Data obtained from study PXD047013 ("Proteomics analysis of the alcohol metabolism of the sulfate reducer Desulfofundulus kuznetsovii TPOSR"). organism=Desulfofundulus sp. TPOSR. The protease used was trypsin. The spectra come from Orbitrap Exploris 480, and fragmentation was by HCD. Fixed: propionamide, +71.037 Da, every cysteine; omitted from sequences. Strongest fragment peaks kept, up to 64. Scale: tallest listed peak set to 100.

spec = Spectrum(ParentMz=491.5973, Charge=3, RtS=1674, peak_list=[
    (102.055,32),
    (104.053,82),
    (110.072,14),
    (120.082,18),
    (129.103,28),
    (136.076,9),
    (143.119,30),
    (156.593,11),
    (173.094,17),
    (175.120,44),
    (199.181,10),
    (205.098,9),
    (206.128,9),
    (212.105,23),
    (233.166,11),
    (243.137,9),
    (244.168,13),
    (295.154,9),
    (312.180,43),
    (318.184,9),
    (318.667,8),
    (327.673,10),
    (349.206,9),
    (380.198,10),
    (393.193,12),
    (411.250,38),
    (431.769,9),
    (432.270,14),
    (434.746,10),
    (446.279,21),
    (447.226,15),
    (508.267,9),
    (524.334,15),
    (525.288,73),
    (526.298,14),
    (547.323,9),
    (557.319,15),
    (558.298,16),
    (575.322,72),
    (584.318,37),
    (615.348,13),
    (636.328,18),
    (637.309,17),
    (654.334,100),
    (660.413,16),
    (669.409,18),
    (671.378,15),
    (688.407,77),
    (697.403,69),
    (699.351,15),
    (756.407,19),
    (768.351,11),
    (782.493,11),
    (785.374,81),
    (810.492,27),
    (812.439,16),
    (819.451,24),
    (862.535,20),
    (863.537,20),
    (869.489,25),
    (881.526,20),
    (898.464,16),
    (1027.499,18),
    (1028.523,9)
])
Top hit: KGFIEIMENVHR - near certain, 99%
Modifications: none
Molecular formula: C65H105N19O18S
Monoisotopic mass: 1471.7606 Da
Precursor error: +6.4 ppm
Intensity explained: 64%
Cleavages seen: 8 of 11
Neutral mass: 1471.770 Da
Fragment assignments:
102.055 E immonium
104.053 M immonium
110.072 H immonium
120.082 F immonium
156.593 y2(2+)
175.120 y1
205.098 GF internal
206.128 y3(2+)
243.137 IE internal
295.154 y2-17
312.180 y2
318.184 GFI internal
318.667 y5-18(2+)
327.673 y5(2+)
393.193 y6(2+)
411.250 y3
446.279 b4
447.226 GFIE internal
508.267 y4-17
525.288 y4
557.319 b5-18
558.298 b5-17
575.322 b5
636.328 y5-18
637.309 y5-17
654.334 y5
660.413 a6
671.378 b6-17
688.407 b6
768.351 y6-17
785.374 y6
819.451 b7
898.464 y7
1027.499 y8